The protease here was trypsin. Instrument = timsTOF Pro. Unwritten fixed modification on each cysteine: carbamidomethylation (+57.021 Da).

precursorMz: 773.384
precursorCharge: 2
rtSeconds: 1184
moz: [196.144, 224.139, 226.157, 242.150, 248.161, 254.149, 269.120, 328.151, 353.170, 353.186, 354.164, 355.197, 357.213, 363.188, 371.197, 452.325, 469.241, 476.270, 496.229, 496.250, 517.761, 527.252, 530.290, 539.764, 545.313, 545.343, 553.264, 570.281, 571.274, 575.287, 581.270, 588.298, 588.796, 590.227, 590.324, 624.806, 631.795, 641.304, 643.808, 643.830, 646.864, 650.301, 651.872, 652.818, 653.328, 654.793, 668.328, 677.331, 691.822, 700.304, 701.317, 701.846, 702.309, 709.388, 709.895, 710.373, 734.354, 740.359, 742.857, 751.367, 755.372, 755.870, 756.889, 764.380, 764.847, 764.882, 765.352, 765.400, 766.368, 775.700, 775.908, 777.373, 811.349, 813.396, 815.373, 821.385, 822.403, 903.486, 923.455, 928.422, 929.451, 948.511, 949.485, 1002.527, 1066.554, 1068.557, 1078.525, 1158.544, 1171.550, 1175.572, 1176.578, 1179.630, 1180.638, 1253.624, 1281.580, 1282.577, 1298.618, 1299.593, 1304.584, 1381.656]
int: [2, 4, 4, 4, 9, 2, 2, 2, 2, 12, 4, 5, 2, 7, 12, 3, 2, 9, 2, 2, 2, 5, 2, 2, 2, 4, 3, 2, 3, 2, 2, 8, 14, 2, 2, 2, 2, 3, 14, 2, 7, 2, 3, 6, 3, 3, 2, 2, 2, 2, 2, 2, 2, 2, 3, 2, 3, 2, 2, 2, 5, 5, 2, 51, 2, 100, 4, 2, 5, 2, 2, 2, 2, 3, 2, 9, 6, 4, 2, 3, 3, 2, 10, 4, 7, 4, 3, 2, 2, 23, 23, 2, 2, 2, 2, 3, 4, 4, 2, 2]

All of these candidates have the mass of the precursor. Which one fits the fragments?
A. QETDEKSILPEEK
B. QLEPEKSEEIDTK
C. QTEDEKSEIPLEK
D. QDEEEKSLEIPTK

Choice B, QLEPEKSEEIDTK.

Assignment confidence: 0.99
Interpreted peaks: b2-H2O = 224.139 | b2 = 242.150 | y2 = 248.161 | b3-H2O = 353.186 | b3-NH3 = 354.164 | internal PEK = 355.197 | y3 = 363.188 | b3 = 371.197 | y4 = 476.270 | y9 2+ = 539.764 | internal PEKSE = 571.274 | y10 2+ = 588.298 | b11-NH3 2+ = 641.304 | y11-H2O 2+ = 643.808 | y11 2+ = 652.818 | b12-NH3 2+ = 691.822 | y6 = 734.354 | precursor-H2O 2+ = 764.380 | precursor-NH3 2+ = 764.882 | y7 = 821.385 | b8-H2O = 923.455 | y8 = 949.485 | y9 = 1078.525 | y10-NH3 = 1158.544 | y10 = 1175.572 | y10 M+1 = 1176.578 | b11-NH3 = 1281.580 | b11-NH3 M+1 = 1282.577 | b11 = 1298.618 | b12-H2O = 1381.656
Likely also present: GPVIIYDKDNGVKK (2+, m/z 773.43): b3 = 254.149 | y5 = 545.343 | y8 = 903.486 | y9 = 1066.554